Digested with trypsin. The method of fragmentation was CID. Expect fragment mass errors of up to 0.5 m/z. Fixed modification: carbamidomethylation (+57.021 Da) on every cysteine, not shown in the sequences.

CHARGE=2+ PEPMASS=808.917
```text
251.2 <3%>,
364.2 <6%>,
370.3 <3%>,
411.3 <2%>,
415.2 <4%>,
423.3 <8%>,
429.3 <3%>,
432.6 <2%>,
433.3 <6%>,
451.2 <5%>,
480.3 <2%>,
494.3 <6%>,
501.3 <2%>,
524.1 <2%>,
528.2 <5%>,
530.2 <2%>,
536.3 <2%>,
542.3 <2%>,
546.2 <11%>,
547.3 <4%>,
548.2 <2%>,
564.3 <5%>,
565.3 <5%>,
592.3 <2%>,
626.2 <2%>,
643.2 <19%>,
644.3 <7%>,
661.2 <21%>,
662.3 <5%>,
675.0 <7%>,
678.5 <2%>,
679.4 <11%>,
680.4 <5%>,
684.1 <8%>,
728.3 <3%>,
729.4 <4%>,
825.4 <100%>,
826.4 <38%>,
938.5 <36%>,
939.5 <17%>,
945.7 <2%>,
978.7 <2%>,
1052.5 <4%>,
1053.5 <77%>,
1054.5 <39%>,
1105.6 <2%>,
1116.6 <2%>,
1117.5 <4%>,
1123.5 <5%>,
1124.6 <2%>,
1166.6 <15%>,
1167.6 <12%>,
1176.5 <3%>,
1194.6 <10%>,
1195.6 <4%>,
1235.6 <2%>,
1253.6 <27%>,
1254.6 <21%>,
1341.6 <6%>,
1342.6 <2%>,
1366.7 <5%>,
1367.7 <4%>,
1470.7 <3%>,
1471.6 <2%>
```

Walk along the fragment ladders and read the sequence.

Precursor m/z = 808.917, charge = 2+, neutral mass = 1615.819 Da.

Series: y; read from: C-terminus; start: water plus a proton (19.018):
y? 494.3: +475.3 = residues not identified by this step
y? 565.3: +71.0 = A
y? 728.3: +163.0 = Y
y? 825.4: +97.1 = P
y? 938.5: +113.1 = L/I
y? 1053.5: +115.0 = D
y? 1166.6: +113.1 = L/I
y? 1253.6: +87.0 = S
y? 1366.7: +113.1 = L/I
Gap from the last y ion to MH+: 250.1 = a gap, perhaps H + L/I, or S + Y

b ions in order from the N-terminus, measured from a proton (1.007):
b2 251.2: +250.2 = a gap, perhaps H + L/I, or S + Y
b3 364.2: +113.0 = L/I
b4 451.2: +87.0 = S
b5 564.3: +113.1 = L/I
b6 679.4: +115.1 = D
b? 1052.5: +373.1 = residues not identified by this step
b? 1123.5: +71.0 = A
b? 1194.6: +71.1 = A
b? 1341.6: +147.0 = F
b? 1470.7: +129.1 = E
From the final b ion to the whole peptide (MH+ minus water): 128.1 = K/Q

Sequence with mass gaps: [250.2]LSLDLPYAAFE(K/Q). L = Leu or Ile.

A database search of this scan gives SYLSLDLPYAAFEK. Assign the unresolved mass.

250.2 Da is SY, whose residues add up to 250.095.
The peptide's calculated mass is 1615.813 Da.

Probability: 99%
Fragment ions: y4 (494.3), y5 +A (565.3), y6 +Y (728.3), y7 +P (825.4), y8 +L (938.5), y9 +D (1053.5), y10 +L (1166.6), y11 +S (1253.6), y12 +L (1366.7), y12^2 (684.1), b2 +SY (251.2), b3 +L (364.2), b4 +S (451.2), b5 +L (564.3), b6 +D (679.4), b9 +LPY (1052.5), b10 +A (1123.5), b11 +A (1194.6), b12 +F (1341.6), b13 +E (1470.7), y11-H2O (1235.6), b4-H2O (433.3), b5-H2O (546.2), b6-H2O (661.2), b10-H2O (1105.6), b11-H2O (1176.5), a5 (536.3), b6+i (680.4), y7+i (826.4), y8+i (939.5), y9+i (1054.5), b10+i (1124.6), y10+i (1167.6), b11+i (1195.6), y11+i (1254.6), b12+i (1342.6), y12+i (1367.7), b13+i (1471.6)